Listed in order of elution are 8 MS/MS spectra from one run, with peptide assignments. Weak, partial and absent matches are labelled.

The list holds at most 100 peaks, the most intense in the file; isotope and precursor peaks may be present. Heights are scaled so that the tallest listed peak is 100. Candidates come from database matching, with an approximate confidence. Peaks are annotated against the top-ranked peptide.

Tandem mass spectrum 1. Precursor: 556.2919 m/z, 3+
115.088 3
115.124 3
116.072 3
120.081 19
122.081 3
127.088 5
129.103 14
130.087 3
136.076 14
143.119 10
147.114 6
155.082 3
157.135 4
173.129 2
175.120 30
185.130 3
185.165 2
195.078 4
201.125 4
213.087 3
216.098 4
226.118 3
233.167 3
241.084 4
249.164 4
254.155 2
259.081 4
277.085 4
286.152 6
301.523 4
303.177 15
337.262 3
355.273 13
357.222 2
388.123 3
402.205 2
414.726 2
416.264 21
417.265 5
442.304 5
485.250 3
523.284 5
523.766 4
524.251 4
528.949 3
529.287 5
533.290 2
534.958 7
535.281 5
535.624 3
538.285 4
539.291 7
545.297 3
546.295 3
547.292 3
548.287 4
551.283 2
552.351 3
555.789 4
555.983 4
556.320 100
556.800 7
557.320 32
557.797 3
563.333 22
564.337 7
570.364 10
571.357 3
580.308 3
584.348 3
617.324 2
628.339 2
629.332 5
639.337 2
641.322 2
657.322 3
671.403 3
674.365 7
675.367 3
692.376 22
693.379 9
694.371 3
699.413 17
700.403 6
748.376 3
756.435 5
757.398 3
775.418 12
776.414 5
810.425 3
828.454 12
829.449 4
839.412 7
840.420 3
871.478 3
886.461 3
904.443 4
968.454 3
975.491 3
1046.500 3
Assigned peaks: 175.120 (y1+ +R), 303.177 (y2+ +Q), 416.264 (y3+ +I), 563.333 (y4+ +F), 692.376 (y5+ +E), 839.412 (y6+ +M(+15.99)), 968.454 (y7+ +E), 355.273 (b3+ +K(+14.02)LV), 442.304 (b4+ +S), 570.364 (b5+ +Q), 699.413 (b6+ +E), 828.454 (b7+ +E), 414.726 (b7++), 975.491 (b8+ +M(+15.99)), 286.152 (y2-NH3+), 674.365 (y5-H2O+), 775.418 (y6-CH4SO+), 337.262 (b3-H2O+), 552.351 (b5-H2O+), 115.124 (a1+), 534.958 (p-CH4SO+++), 216.098 (internal SQ), 277.085 (internal EM(+15.99)), 120.081 (Imm-F), 417.265 (y3+ 13C), 564.337 (y4+ 13C), 675.367 (y5-H2O+ 13C), 693.379 (y5+ 13C), 840.420 (y6+ 13C)
Candidates: {"K(+14.02)LVSQEEM(+15.99)EFIQR": "very likely"}

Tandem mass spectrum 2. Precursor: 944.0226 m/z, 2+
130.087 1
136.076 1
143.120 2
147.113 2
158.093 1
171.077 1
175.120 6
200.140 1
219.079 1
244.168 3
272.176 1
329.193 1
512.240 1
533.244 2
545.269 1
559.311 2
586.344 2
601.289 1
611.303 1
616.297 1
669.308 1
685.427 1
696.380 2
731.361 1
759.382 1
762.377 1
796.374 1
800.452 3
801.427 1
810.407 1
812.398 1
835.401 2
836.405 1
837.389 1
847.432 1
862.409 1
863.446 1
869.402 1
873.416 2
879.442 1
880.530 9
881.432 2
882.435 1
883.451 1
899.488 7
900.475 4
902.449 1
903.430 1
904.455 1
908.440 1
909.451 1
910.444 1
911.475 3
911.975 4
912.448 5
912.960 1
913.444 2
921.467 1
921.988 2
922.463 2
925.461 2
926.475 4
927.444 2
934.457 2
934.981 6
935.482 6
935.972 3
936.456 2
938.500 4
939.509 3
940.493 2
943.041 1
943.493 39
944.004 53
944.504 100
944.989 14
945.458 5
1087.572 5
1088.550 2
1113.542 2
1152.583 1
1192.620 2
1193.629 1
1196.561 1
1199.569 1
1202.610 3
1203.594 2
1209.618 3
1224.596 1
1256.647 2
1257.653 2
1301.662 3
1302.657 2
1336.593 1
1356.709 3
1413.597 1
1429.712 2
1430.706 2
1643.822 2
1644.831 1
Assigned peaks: 175.120 (y1+ +R), 559.311 (y5+), 1087.572 (y10+), 1202.610 (y11+ +D), 1301.662 (y12+ +V), 1429.712 (y13+ +Q), 244.168 (b2+ +K(+14.02)T), 586.344 (b5+ +TLQ), 685.427 (b6+ +V), 800.452 (b7+ +D), 158.093 (y1-NH3+), 1302.657 (y12+ 13C), 1430.706 (y13+ 13C)
Candidates: {"K(+14.02)TTLQVDTLNAELAAER": "toss-up"}

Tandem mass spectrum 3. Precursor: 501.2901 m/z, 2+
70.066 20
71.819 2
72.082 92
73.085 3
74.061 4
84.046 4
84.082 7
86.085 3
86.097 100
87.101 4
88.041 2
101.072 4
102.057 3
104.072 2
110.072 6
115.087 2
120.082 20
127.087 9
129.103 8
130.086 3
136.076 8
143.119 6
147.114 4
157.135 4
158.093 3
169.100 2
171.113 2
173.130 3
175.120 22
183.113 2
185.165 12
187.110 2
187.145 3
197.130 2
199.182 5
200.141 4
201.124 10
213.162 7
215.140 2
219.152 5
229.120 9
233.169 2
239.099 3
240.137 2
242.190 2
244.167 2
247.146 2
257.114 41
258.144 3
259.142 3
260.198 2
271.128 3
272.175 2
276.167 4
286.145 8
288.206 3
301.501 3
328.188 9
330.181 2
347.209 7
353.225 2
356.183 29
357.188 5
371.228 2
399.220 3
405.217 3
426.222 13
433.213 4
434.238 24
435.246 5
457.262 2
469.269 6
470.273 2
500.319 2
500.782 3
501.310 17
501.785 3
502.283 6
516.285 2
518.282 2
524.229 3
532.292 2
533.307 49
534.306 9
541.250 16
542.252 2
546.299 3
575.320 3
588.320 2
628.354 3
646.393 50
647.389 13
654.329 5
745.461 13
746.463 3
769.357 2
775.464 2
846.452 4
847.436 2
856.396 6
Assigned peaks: 175.120 (y1+ +R), 276.167 (y2+ +T), 347.209 (y3+ +A), 434.238 (y4+ +S), 533.307 (y5+ +V), 646.393 (y6+ +I), 745.461 (y7+ +V), 257.114 (b2+ +(+27.99)-EV), 356.183 (b3+ +V), 469.269 (b4+ +I), 158.093 (y1-NH3+), 259.142 (y2-NH3+), 330.181 (y3-NH3+), 516.285 (y5-NH3+), 229.120 (a2+), 328.188 (a3+), 185.165 (internal VI-CO), 187.110 (internal VS), 213.162 (internal VI), 240.137 (internal VSA-H2O), 258.144 (internal VSA), 371.228 (internal IVSA), 72.082 (Imm-V), 74.061 (Imm-T), 84.046 (Imm-E-H2O), 86.097 (Imm-L/I), 102.057 (Imm-E), 73.085 (Imm-V 13C), 87.101 (Imm-L/I 13C), 357.188 (b3+ 13C), 470.273 (b4+ 13C), 534.306 (y5+ 13C), 746.463 (y7+ 13C)
Candidates: {"(+27.99)-EVVIVSATR": "very likely"}

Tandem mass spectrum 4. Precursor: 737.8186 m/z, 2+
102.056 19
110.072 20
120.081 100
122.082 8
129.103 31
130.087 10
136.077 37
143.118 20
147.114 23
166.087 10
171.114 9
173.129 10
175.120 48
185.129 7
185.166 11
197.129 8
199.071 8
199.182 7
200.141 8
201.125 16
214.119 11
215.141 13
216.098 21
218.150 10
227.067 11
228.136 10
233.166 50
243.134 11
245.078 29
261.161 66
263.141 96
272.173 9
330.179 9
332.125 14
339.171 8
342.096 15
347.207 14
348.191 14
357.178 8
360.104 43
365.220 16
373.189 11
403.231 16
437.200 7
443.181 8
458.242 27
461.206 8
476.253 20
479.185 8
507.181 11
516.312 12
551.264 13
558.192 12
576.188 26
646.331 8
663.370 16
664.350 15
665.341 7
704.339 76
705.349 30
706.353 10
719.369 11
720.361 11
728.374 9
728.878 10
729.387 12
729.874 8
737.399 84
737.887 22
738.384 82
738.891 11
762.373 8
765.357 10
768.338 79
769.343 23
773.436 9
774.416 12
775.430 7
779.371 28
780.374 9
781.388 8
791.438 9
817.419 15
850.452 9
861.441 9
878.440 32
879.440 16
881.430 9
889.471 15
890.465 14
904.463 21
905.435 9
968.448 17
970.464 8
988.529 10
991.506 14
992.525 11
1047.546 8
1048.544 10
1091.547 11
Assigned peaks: 175.120 (y1+ +R), 768.338 (y6+), 881.430 (y7+ +L), 968.448 (y8+ +S), 245.078 (b2+ +(+27.99)-SE), 360.104 (b3+ +D), 507.181 (b4+ +F), 704.339 (y6-CH4SO+), 817.419 (y7-CH4SO+), 227.067 (b2-H2O+), 342.096 (b3-H2O+), 576.188 (b5-H2O+), 348.191 (internal FSL), 102.056 (Imm-E), 120.081 (Imm-F), 136.077 (Imm-Y), 769.343 (y6+ 13C)
Candidates: {"(+27.99)-SEDFSLPAYM(+15.99)DR": "likely", "(+27.99)-SEDFSLP(+15.99)AYMDR": "long shot", "S(+27.99)EDFSLPAYM(+15.99)DR": "long shot"}

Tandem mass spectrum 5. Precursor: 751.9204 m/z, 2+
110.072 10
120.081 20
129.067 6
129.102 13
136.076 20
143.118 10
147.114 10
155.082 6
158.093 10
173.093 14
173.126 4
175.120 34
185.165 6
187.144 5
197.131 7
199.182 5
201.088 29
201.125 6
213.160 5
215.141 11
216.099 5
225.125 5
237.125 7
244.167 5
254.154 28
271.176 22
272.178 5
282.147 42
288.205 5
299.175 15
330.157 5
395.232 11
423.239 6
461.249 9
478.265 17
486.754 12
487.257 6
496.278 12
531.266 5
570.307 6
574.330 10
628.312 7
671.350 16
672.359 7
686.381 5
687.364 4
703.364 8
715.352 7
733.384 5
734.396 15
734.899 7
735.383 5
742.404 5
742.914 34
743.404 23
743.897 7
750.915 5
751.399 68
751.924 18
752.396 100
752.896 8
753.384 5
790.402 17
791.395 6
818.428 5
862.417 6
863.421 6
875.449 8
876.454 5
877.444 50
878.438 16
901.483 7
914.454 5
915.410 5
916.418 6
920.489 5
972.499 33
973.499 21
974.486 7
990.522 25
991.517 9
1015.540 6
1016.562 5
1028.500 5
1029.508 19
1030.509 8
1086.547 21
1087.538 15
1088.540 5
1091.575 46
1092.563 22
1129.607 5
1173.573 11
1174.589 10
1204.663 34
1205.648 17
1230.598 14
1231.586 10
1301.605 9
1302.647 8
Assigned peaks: 175.120 (y1+ +R), 461.249 (y4+ +SQA), 574.330 (y5+ +L), 703.364 (y6+ +E), 790.402 (y7+ +S), 877.444 (y8+ +S), 990.522 (y9+ +L), 1091.575 (y10+ +T), 1204.663 (y11+ +L), 299.175 (b2+ +(+57.02)-QL), 1129.607 (b10+), 972.499 (y9-H2O+), 486.754 (y9-H2O++), 282.147 (b2-NH3+), 395.232 (b3-NH3+), 496.278 (b4-NH3+), 158.093 (a1+), 271.176 (a2+), 742.914 (p-H2O++), 743.404 (p-NH3++), 187.144 (internal LT-CO), 197.131 (internal LT-H2O), 201.125 (internal LS), 215.141 (internal LT), 216.099 (internal SQ), 272.178 (a2+ 13C), 487.257 (y9-H2O++ 13C), 973.499 (y9-H2O+ 13C), 991.517 (y9+ 13C)
Candidates: {"(+57.02)-QLLTLSSELSQAR": "toss-up"}

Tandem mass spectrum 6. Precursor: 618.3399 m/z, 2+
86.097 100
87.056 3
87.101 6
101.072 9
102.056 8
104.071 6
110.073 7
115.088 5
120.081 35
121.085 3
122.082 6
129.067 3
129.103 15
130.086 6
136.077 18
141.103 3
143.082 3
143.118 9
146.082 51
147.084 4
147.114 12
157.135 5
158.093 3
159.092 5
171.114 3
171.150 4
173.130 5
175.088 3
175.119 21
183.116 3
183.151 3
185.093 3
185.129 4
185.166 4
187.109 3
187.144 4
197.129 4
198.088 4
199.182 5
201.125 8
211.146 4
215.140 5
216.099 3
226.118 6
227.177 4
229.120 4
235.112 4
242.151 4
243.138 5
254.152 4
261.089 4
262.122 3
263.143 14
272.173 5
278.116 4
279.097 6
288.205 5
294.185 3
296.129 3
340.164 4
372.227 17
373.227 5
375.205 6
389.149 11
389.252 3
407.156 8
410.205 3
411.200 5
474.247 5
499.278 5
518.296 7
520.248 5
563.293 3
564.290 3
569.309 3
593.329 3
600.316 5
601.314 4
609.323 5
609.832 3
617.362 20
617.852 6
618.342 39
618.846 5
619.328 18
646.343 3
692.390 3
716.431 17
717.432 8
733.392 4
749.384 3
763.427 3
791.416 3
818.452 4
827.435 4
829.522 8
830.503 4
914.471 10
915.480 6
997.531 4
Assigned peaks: 175.119 (y1+ +R), 288.205 (y2+ +I), 389.252 (y3+ +T), 518.296 (y4+ +E), 716.431 (y6+ +VV), 829.522 (y7+ +L), 279.097 (b2+ +(+27.99)-YS), 407.156 (b3+ +Q), 520.248 (b4+ +L), 158.093 (y1-NH3+), 372.227 (y3-NH3+), 261.089 (b2-H2O+), 389.149 (b3-H2O+), 609.323 (p-H2O++), 86.097 (Imm-L/I), 101.072 (Imm-Q), 102.056 (Imm-E), 136.077 (Imm-Y), 87.101 (Imm-L/I 13C), 373.227 (y3-NH3+ 13C), 717.432 (y6+ 13C)
Candidates: {"(+27.99)-YSQLVVETIR": "very likely"}

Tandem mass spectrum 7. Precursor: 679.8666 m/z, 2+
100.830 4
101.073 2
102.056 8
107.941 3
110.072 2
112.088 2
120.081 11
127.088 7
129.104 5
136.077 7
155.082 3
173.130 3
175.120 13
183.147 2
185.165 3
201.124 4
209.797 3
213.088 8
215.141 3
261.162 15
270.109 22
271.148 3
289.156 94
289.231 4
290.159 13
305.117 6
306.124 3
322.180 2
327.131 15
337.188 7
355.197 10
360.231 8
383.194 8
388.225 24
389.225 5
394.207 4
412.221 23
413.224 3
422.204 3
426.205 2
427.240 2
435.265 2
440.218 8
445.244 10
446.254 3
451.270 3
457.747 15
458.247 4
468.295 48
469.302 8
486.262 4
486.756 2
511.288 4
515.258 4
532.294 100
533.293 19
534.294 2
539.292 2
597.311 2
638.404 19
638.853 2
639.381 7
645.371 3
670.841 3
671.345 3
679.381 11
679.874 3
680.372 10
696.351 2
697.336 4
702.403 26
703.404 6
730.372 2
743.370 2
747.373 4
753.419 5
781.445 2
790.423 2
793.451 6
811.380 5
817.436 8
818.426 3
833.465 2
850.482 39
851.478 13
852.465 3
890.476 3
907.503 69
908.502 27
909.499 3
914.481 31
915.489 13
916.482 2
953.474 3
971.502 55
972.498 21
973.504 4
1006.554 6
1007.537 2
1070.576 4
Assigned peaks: 175.120 (y1+ +R), 532.294 (y4+ +PIM(+15.99)), 645.371 (y5+ +I), 702.403 (y6+ +G), 817.436 (y7+ +D), 914.481 (y8+ +P), 457.747 (y8++), 971.502 (y9+ +G), 486.262 (y9++), 1070.576 (y10+ +V), 289.156 (b2+ +(+27.99)-FL), 388.225 (b3+ +V), 445.244 (b4+ +G), 468.295 (y4-CH4SO+), 515.258 (y4-NH3+), 638.404 (y6-CH4SO+), 850.482 (y8-CH4SO+), 907.503 (y9-CH4SO+), 953.474 (y9-H2O+), 271.148 (b2-H2O+), 427.240 (b4-H2O+), 696.351 (b7-H2O+), 261.162 (a2+), 360.231 (a3+), 671.345 (p-NH3++), 127.088 (internal GP-CO), 155.082 (internal GP), 213.088 (internal PD), 270.109 (internal GPD), 327.131 (internal GPDG), 383.194 (internal PDGI), 112.088 (Imm-R-NH3), 120.081 (Imm-F), 290.159 (b2+ 13C), 389.225 (b3+ 13C), 458.247 (y8++ 13C), 469.302 (y4-CH4SO+ 13C), 533.293 (y4+ 13C), 534.294 (y4+ 13C2), 703.404 (y6+ 13C), 851.478 (y8-CH4SO+ 13C), 908.502 (y9-CH4SO+ 13C), 909.499 (y9-CH4SO+ 13C2), 915.489 (y8+ 13C), 972.498 (y9+ 13C), 973.504 (y9+ 13C2)
Candidates: {"(+27.99)-FLVGPDGIPIM(+15.99)R": "likely", "(+27.99)-FLVGPDGIP(+15.99)IMR": "long shot"}

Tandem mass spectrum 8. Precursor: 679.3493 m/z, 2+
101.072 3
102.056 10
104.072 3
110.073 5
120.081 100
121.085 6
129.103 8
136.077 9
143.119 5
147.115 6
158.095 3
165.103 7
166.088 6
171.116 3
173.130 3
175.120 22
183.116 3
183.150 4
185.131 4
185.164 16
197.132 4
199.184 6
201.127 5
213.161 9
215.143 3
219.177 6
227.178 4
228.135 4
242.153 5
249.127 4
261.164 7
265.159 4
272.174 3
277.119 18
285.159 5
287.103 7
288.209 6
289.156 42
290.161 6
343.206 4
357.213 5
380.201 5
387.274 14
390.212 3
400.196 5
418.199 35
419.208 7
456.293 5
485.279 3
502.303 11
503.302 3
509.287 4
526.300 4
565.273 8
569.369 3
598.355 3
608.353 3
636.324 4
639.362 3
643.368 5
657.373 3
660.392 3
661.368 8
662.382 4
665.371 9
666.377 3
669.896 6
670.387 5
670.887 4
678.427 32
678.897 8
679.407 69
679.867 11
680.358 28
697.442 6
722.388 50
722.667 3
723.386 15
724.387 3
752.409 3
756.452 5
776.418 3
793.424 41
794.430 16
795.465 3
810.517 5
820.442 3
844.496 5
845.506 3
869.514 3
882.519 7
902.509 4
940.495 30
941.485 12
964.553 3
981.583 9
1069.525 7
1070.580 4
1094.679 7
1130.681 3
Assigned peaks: 175.120 (y1+ +R), 387.274 (y3+ +VL), 502.303 (y4+ +D), 665.371 (y5+ +Y), 722.388 (y6+ +G), 793.424 (y7+ +A), 940.495 (y8+ +F), 289.156 (b2+ +(+27.99)-LF), 418.199 (b3+ +E), 565.273 (b4+ +F), 158.095 (y1-NH3+), 485.279 (y4-NH3+), 261.164 (a2+), 185.164 (internal VL-CO), 213.161 (internal VL), 249.127 (internal FE-CO), 277.119 (internal FE), 102.056 (Imm-E), 120.081 (Imm-F), 136.077 (Imm-Y), 121.085 (Imm-F 13C), 290.161 (b2+ 13C), 503.302 (y4+ 13C), 666.377 (y5+ 13C), 723.386 (y6+ 13C), 724.387 (y6+ 13C2), 794.430 (y7+ 13C)
Candidates: {"(+27.99)-LFEFAGYDVLR": "very likely"}

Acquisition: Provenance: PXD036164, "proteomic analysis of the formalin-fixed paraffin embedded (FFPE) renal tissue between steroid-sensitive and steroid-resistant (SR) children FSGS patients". organism=Homo sapiens. Sample conditions: material: kidney biopsy, formalin-fixed paraffin-embedded; clinical group: focal segmental glomerulosclerosis (children). Protease for the digest: trypsin. Fragment spectra were generated by HCD and measured on Q Exactive HF.